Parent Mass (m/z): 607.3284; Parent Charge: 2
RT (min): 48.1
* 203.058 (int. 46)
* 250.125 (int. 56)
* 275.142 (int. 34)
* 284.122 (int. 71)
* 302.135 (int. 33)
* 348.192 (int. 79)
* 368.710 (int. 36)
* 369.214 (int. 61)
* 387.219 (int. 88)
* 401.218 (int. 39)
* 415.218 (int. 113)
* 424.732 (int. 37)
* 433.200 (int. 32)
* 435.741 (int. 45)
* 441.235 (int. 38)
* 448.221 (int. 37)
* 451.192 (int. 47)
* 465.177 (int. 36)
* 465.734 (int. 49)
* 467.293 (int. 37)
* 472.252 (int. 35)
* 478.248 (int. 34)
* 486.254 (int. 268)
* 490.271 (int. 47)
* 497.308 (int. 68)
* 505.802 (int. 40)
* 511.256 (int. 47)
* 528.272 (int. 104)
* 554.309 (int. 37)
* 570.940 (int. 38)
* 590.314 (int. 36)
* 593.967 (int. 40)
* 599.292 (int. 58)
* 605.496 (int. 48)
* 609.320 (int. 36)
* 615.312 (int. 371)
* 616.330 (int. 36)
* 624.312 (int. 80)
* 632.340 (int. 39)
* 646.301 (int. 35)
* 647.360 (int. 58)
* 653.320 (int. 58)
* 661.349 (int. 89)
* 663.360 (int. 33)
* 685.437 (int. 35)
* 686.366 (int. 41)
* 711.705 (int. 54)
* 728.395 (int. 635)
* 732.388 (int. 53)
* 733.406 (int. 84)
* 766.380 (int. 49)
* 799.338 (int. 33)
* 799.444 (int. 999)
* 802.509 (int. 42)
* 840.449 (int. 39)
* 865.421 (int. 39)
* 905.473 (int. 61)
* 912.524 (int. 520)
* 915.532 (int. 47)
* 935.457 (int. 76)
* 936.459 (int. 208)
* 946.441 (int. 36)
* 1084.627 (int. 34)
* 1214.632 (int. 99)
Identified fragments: y4 528.272 | y5 615.312 | y6 728.395 | y7 799.444 | y8 912.524 | b3 302.135 | b4 415.218 | b5 486.254 | b7 686.366 | y4-NH3 511.256 | b3-H2O 284.122 | LSF internal 348.192
Call: N[Deamidated]SVLALSFAYK (0.98)
Modifications: deamidation on N1; Calculated monoisotopic mass: 1212.6390 Da; Precursor error: +2.6 ppm; Cleavages seen: 5 of 10; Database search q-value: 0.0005; Species: Flavobacterium johnsoniae; Precursor neutral mass: 1212.642 Da; Order not fixed by the main ion series: N1-V3, F8-K11

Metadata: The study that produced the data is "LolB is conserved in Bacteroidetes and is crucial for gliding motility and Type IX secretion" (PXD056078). The origin of the sample is Flavobacterium johnsoniae. Digest: trypsin. Data acquired on timsTOF Pro.